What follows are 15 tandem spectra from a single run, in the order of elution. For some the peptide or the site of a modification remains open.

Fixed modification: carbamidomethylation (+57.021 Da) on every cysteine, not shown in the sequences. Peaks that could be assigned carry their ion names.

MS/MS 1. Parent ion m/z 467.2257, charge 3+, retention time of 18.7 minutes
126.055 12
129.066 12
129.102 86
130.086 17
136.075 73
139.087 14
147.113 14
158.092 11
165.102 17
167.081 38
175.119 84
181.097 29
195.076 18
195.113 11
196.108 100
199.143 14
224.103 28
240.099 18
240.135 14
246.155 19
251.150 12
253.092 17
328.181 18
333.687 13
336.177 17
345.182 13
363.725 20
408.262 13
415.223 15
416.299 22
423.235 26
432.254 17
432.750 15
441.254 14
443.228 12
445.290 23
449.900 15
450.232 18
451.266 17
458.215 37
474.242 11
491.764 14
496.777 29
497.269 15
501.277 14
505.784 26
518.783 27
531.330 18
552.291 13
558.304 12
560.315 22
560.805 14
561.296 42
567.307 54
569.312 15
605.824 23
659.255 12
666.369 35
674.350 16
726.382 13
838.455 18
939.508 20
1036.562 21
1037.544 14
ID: no peptide assigned

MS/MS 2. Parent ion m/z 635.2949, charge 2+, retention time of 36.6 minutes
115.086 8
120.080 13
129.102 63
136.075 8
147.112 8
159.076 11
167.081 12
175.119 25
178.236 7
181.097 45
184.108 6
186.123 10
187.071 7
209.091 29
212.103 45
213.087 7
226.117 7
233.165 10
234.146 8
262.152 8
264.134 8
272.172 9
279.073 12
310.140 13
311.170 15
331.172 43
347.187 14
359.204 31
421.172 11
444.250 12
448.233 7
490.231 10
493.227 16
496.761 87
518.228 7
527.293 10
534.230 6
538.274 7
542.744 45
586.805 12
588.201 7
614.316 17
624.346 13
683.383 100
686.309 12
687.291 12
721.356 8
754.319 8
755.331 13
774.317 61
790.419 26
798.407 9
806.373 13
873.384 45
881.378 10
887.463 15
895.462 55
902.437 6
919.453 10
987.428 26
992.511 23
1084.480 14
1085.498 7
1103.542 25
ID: unknown

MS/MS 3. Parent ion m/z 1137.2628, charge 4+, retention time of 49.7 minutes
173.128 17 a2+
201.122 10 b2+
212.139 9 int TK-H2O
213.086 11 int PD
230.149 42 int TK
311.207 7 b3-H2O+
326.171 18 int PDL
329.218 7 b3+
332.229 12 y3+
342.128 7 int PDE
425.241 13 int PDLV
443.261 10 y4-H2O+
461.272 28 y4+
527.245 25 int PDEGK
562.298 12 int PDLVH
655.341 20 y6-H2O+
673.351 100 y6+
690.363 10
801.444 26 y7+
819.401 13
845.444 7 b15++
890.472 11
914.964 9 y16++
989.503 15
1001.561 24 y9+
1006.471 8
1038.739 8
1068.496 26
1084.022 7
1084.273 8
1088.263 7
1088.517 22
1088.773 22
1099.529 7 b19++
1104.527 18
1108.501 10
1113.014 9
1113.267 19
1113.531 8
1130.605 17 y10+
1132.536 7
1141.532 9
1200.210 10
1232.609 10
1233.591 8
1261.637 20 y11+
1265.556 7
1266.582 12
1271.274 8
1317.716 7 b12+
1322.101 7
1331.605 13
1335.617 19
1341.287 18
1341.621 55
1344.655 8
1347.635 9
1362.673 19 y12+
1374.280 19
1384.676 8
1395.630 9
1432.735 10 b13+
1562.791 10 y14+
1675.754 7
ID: VTKPDLVHQEAVDKEESYES[Phospho]S[Phospho]GEHESLTMESLKPDEGKK [unlikely, 35%] / VTKPDLVHQEAVDKEES[Phospho]YES[Phospho]SGEHESLTMESLKPDEGKK [unlikely, 15%] / VTKPDLVHQEAVDKEES[Phospho]YESS[Phospho]GEHESLTMESLKPDEGKK [unlikely, 10%] / VTKPDLVHQEAVDKEESY[Phospho]ES[Phospho]SGEHESLTMESLKPDEGKK [unlikely, 5%] / another sequence or form [unlikely, 35%]

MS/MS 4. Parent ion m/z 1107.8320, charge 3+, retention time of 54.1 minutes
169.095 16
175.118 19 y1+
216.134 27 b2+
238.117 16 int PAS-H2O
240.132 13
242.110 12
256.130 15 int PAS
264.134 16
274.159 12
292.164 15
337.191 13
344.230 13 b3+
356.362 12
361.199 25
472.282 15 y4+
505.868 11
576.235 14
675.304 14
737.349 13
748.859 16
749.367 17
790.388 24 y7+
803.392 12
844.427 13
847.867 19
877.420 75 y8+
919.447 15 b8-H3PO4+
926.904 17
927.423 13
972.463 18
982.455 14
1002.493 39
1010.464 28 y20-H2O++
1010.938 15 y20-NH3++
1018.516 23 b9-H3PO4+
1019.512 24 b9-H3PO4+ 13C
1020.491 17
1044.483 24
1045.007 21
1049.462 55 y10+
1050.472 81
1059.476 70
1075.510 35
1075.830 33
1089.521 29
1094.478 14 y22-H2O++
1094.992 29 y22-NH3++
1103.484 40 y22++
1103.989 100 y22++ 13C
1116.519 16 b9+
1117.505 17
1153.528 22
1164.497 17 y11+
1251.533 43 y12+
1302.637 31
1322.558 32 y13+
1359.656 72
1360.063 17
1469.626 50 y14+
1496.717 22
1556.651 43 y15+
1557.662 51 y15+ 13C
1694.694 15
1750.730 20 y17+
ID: SKKYS[Phospho]DVEVPASVTGHSFASDGDSGTCSPLR [probable, 85%] / S[Phospho]KKYSDVEVPASVTGHSFASDGDSGTCSPLR [unlikely, 10%]

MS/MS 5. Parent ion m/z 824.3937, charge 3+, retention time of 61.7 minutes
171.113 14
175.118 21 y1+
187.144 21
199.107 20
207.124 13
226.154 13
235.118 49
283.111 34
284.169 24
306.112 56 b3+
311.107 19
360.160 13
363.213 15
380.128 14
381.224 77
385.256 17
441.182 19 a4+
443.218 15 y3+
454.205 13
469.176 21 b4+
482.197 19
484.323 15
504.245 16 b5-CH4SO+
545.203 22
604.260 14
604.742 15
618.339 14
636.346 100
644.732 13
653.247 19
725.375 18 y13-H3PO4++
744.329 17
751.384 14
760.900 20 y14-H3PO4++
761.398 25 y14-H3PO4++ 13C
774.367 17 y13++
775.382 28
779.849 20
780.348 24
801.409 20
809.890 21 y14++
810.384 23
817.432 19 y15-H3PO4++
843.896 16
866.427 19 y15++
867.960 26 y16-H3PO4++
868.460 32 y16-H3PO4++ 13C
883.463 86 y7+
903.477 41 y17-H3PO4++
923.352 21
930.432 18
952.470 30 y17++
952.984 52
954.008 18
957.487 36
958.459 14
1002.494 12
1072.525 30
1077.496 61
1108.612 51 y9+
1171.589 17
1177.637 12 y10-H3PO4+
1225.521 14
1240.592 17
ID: TGM[Oxidation]YVATLAGSQS[Phospho]PKPLMVHMR [probable, 95%]

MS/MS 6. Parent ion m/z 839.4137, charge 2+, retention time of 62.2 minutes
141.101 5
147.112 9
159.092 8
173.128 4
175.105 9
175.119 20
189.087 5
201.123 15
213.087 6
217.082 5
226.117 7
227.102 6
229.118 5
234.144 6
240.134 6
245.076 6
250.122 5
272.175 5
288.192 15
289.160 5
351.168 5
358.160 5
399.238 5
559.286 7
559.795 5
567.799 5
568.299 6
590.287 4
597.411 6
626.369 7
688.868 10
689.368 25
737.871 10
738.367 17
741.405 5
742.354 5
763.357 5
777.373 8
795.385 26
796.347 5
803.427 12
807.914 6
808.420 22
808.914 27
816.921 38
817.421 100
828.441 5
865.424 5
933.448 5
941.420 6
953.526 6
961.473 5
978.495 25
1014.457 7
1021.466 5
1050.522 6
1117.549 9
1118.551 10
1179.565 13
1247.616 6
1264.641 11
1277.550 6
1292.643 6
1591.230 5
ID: unidentified

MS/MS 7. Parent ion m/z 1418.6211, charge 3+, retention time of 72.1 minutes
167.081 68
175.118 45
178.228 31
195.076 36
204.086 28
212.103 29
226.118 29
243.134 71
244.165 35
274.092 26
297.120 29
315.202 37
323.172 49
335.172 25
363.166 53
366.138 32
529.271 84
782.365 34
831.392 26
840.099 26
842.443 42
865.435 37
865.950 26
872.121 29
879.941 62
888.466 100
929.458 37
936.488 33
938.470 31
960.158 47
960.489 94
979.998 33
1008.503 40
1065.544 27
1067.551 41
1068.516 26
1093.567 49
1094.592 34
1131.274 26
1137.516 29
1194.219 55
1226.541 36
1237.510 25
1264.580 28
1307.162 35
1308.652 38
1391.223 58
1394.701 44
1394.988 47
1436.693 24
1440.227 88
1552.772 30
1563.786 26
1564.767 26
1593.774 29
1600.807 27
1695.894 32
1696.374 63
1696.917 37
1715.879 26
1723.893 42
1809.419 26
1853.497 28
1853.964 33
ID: unknown

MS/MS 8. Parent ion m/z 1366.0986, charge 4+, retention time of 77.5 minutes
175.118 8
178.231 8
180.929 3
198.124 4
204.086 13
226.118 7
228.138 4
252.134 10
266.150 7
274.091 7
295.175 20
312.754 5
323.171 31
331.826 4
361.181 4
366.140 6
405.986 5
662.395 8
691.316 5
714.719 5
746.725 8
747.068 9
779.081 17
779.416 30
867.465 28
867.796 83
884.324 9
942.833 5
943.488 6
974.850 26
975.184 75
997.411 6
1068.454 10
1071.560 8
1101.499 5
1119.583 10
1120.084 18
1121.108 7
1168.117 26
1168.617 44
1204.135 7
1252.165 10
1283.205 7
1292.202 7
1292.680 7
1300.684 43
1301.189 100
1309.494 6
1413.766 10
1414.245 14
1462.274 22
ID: none found

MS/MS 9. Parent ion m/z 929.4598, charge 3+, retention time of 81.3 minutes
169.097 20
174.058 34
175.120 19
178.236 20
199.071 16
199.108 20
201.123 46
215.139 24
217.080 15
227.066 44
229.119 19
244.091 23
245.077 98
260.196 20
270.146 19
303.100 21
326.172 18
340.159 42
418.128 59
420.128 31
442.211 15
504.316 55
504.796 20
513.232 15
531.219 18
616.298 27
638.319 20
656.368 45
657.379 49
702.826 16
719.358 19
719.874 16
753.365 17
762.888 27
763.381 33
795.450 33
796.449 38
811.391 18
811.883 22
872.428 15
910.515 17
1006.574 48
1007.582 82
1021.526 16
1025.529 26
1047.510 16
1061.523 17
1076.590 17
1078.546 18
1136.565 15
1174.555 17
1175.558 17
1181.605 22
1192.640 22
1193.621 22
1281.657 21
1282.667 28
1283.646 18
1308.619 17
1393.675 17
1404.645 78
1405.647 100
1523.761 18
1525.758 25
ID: no confident match

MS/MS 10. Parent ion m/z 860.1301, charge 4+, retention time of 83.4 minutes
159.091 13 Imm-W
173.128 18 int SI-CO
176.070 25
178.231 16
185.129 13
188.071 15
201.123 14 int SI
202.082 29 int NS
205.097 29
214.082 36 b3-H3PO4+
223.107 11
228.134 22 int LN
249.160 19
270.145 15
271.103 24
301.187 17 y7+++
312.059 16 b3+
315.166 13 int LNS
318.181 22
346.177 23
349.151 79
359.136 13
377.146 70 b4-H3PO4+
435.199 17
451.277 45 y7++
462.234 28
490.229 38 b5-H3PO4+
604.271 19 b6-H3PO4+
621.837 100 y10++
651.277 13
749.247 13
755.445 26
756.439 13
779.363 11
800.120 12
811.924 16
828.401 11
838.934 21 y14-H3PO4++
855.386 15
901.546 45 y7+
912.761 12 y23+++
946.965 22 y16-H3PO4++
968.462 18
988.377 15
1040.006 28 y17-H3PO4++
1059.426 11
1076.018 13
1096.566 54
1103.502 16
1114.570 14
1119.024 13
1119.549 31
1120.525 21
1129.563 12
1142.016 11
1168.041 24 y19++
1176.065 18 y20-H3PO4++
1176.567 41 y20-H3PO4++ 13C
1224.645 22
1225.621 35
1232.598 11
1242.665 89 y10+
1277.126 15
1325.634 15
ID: S[Phospho]GSYLNSSINSAWSEHS[Phospho]LDPEDIRDELKK [possible, 40%] / SGS[Phospho]YLNSSINSAWSEHS[Phospho]LDPEDIRDELKK [unlikely, 35%] / S[Phospho]GSYLNSSINSAWS[Phospho]EHSLDPEDIRDELKK [unlikely, 5%] / another sequence or form [unlikely, 20%]

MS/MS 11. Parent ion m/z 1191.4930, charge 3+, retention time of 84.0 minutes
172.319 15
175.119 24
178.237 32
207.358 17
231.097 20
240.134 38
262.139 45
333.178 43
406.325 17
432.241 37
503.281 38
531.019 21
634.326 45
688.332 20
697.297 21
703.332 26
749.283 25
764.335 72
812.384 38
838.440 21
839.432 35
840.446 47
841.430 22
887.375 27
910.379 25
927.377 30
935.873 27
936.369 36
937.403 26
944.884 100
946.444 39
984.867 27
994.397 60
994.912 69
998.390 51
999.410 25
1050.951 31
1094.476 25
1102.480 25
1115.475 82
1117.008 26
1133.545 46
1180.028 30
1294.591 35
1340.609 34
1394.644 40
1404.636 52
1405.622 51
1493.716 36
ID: none found

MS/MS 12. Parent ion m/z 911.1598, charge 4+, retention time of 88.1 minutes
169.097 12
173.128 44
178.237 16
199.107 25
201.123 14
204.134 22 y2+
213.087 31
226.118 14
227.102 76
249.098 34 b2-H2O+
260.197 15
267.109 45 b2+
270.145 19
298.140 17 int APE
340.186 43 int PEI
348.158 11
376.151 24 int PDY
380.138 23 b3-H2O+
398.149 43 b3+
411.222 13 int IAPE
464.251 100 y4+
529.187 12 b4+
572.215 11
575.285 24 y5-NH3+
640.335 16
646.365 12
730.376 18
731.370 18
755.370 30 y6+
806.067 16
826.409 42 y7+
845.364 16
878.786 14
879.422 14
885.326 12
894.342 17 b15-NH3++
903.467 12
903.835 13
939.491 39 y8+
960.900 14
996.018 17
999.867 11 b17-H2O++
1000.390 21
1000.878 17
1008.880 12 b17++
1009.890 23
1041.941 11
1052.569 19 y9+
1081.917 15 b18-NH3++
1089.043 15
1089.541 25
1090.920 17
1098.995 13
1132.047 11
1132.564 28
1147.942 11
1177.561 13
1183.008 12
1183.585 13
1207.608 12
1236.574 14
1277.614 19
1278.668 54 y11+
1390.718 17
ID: EHMMDGVTTRTFCGT[Phospho]PDYIAPEIIAYQPYGK [unlikely, 35%] / EHMMDGVT[Phospho]TRTFCGTPDYIAPEIIAYQPYGK [unlikely, 20%] / EHMMDGVTT[Phospho]RTFCGTPDYIAPEIIAYQPYGK [unlikely, 15%] / EHMMDGVTTRT[Phospho]FCGTPDYIAPEIIAYQPYGK [unlikely, 10%] / another sequence or form [unlikely, 20%]

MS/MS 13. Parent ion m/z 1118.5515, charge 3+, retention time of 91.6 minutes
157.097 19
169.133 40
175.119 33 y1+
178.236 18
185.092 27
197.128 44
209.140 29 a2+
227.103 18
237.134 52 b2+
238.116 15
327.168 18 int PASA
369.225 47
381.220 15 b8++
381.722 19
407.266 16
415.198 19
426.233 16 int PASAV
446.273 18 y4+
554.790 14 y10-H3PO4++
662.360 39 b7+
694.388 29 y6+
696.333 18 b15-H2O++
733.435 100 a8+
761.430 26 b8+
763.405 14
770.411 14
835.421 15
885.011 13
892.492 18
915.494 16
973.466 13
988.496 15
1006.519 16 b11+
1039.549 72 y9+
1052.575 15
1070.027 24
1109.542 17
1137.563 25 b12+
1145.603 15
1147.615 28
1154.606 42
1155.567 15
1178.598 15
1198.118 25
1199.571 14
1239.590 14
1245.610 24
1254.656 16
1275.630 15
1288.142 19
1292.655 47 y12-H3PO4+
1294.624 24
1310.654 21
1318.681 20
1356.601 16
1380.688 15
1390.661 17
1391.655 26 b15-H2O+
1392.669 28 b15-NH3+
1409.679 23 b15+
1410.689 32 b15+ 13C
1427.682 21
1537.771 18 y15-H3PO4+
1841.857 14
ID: HVPASAVVSSAMNSAPVLGTSPSS[Phospho]PTFTFALSR [likely, 65%] / HVPASAVVSSAMNSAPVLGTS[Phospho]PSSPTFTFALSR [unlikely, 10%] / HVPASAVVSSAMNSAPVLGTSPS[Phospho]SPTFTFALSR [unlikely, 10%] / another sequence or form [unlikely, 15%]

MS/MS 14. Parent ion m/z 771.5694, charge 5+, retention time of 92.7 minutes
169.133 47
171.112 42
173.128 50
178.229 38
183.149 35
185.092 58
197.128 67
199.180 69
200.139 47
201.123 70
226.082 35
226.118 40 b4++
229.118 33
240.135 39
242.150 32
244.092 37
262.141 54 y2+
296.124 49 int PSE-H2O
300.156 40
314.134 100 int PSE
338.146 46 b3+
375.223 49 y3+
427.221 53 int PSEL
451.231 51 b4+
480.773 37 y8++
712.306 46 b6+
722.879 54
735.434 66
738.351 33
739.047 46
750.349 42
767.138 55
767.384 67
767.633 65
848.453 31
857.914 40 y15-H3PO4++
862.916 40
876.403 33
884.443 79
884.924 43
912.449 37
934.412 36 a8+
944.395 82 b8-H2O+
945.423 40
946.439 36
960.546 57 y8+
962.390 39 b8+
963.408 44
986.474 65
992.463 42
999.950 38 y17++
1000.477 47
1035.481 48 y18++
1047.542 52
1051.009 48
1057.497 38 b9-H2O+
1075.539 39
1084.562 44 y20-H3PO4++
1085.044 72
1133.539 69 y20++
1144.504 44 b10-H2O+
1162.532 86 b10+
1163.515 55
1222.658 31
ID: AEHICTYSLSPSELPVASVEKDS[Phospho]PESPFEVIIDK [possible, 45%] / AEHICTYSLSPSELPVASVEKDSPES[Phospho]PFEVIIDK [unlikely, 30%] / AEHICTYSLSPSELPVAS[Phospho]VEKDSPESPFEVIIDK [unlikely, 10%]

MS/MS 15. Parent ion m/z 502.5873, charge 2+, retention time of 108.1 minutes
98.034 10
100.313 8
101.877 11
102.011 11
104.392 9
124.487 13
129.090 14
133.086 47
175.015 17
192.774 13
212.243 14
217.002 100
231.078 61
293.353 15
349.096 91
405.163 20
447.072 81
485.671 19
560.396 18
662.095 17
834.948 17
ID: none found

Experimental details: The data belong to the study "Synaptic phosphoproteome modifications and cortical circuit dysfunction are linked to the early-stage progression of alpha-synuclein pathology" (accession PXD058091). The sample derives from Mus musculus. Sample conditions: strain: C57; material: sensorimotor cortex homogenate; treatment: alpha-synuclein preformed fibrils; time: 3 months post-injection; extract: phosphopeptide enrichment (PolyMAC). The sample was digested using trypsin. Instrument and fragmentation method: Orbitrap Fusion Lumos, HCD.